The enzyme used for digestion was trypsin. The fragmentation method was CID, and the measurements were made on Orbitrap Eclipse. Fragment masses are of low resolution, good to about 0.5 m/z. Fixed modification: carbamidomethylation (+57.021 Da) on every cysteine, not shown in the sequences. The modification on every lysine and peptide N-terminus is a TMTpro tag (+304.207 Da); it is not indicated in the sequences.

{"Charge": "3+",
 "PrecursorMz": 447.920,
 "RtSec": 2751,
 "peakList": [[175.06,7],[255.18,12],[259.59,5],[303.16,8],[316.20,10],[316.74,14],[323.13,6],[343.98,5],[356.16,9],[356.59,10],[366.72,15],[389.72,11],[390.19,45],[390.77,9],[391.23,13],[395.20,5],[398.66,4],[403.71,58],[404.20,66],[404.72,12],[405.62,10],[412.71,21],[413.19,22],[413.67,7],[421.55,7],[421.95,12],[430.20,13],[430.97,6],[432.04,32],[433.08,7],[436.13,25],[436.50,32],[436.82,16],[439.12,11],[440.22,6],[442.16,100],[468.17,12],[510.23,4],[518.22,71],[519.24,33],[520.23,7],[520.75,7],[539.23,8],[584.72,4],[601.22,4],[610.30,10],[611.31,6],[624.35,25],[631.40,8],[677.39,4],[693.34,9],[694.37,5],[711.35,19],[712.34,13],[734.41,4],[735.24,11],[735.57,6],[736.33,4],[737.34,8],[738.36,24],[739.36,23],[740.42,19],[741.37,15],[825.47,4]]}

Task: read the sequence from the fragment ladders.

Neutral precursor mass: 1340.738 Da, from m/z 447.920 at charge 3+.

y-ion series, C-terminus onward, starting at 19.018 (water plus a proton):
y1 175.06: +156.04 = R
y2 303.16: +128.10 = Q
y3 390.19: +87.03 = S
y4 518.22: +128.03 = Q
y5 631.40: +113.18 = L/I
From the final y ion to the full peptide (MH+): 710.35 = a gap, not read here

b series, N-terminal end first, starting from the mass of a proton (1.007):
b1 468.17: +467.16 = Y with the terminal +304.21
b2 539.23: +71.06 = A
b3 610.30: +71.07 = A
b4 711.35: +101.05 = T

The peptide matched here is YAATIQSQR; its mass is calculated as 1340.737 Da. These steps cannot tell L from I.

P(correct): 0.99
What each peak is:
mz,ion
175.06,y1
259.59,y4++
303.16,y2
316.20,y5++
356.59,b4++
366.72,y6++
390.19,y3
403.71,b5-H2O++
413.19,b5++
442.16,p-H2O+++
468.17,b1
518.22,y4
519.24,y4 iso1
539.23,b2
610.30,b3
631.40,y5
693.34,b4-H2O
694.37,b4-H2O iso1
711.35,b4